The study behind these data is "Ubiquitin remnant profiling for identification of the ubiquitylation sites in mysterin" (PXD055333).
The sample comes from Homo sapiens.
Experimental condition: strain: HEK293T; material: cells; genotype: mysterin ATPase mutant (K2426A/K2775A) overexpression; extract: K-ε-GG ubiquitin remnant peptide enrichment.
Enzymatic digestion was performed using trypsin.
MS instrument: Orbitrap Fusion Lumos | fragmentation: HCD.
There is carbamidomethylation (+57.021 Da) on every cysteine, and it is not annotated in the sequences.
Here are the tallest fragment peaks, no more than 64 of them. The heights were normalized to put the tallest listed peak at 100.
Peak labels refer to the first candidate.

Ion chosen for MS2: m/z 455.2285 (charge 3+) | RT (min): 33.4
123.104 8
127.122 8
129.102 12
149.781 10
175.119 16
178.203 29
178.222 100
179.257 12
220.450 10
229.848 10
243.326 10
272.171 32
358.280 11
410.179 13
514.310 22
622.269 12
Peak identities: 175.119 y1 +R; 272.171 y2 +P; 514.310 y3 +K(gg); 410.179 b4
Ranked matches:
- SAHNPDDIK(gg)PR: secure
Mods: a diglycine remnant of ubiquitin on K9; Molecular formula: C56H90N20O20; Intensity explained: 27%; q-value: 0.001; Observed mass: 1362.664 Da; Order not shown by the fragments: S1-N4, P5-I8